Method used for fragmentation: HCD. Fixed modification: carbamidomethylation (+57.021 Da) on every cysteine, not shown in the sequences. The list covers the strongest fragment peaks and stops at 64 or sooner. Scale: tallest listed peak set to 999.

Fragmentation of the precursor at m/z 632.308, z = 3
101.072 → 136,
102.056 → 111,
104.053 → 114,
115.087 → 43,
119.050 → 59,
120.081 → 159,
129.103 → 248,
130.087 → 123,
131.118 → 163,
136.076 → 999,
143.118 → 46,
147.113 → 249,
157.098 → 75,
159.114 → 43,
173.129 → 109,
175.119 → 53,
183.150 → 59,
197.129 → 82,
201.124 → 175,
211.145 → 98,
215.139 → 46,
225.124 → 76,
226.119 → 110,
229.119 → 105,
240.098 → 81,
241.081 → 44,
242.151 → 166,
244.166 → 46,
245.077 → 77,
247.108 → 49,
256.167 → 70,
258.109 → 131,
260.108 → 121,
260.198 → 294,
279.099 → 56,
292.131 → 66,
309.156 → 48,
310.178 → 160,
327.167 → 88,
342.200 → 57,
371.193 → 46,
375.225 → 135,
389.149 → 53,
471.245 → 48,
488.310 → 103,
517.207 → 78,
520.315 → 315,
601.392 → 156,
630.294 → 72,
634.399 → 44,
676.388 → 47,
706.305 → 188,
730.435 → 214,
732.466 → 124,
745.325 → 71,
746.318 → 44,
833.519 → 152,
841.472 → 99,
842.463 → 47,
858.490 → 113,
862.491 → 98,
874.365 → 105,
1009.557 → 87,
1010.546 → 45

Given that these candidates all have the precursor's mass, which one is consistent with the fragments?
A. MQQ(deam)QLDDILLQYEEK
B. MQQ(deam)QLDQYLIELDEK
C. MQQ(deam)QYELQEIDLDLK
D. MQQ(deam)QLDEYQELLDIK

Answer: D (MQQ(deam)QLDEYQELLDIK). Matched b and y ions by option: 6 for A, 6 for B, 7 for C and 13 for D.

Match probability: 85%
Also possible: MQQQ(deam)LDEYQELLDIK [5%]
Matched peaks, taking the likeliest candidate: y1 at 147.113; y2 at 260.198; y3 at 375.225; y4 at 488.310; y5 at 601.392; y6 at 730.435; y7 at 858.490; b2 at 260.108; b3 at 389.149; b4 at 517.207; b5 at 630.294; b6 at 745.325; b7 at 874.365; y1-H2O at 129.103; y1-NH3 at 130.087; y7-NH3 at 841.472; LD-CO internal at 201.124; LD internal at 229.119; QL internal at 242.151; DE internal at 245.077; QQ(deam) internal at 258.109; YQ internal at 292.131; Q(deam)QL internal at 371.193; ELLD internal at 471.245; Imm-Q at 101.072; Imm-E at 102.056; Imm-M at 104.053; Imm-Y at 136.076